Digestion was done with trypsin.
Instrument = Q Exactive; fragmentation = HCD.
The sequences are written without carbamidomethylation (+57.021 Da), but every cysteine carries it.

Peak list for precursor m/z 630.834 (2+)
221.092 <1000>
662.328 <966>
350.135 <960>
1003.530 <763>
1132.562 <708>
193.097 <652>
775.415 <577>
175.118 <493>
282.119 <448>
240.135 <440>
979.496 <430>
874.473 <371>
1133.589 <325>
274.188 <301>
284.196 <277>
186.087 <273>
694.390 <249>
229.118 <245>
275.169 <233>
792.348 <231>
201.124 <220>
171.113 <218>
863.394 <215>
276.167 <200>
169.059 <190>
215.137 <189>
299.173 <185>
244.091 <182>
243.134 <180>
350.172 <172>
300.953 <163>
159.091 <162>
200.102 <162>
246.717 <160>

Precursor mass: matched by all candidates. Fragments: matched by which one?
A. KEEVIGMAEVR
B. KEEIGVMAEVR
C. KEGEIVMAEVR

It is A, KEEVIGMAEVR. The number of matched b and y ions is 7 for A, 5 for B and 4 for C.

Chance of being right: 0.99
Fragment matches:
  175.118 y1
  240.135 b2-H2O
  274.188 y2
  662.328 y6
  775.415 y7
  874.473 y8
  1003.530 y9
  1132.562 y10